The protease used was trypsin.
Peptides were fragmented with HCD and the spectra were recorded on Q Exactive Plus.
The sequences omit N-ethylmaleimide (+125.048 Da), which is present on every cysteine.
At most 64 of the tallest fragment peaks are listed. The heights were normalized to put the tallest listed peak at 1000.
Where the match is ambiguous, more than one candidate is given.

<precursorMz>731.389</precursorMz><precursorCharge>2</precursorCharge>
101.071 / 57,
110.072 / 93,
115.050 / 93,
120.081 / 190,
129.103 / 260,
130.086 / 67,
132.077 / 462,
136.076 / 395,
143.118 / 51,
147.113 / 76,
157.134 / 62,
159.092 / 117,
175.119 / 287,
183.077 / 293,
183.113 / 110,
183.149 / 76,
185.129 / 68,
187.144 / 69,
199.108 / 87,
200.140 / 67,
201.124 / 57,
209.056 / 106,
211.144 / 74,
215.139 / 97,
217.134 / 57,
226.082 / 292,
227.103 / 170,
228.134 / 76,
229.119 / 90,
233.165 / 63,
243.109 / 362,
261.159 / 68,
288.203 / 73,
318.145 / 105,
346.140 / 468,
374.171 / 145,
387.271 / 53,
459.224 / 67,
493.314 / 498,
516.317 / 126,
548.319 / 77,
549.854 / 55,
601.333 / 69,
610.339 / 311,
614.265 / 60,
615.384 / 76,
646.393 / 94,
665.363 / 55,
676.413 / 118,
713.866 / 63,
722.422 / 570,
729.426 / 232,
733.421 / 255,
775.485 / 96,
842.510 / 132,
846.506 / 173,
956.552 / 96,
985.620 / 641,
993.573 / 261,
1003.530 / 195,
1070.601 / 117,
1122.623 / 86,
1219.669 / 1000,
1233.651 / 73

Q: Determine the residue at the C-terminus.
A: Arginine, written R.

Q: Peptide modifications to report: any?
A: None to report.

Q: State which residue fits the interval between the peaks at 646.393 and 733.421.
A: The gap comes to 87.028. The residue that fits is serine (S), residue mass 87.032.

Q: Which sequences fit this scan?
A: NQPEFLSSGLTLR (0.99)

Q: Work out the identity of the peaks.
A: 101.071 Q immonium, 120.081 F immonium, 175.119 y1+, 226.082 b2-NH3+, 243.109 b2+, 288.203 y2+, 374.171 internal PEF, 601.333 y11-H2O++, 610.339 y11++, 646.393 y6+, 665.363 y12-H2O++, 733.421 y7+, 846.506 y8+, 993.573 y9+, 1122.623 y10+, 1219.669 y11+

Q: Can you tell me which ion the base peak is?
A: The ion at m/z 1219.669 is y11+, corresponding to the last 11 residues (PEFLSSGLTLR), charge 1+.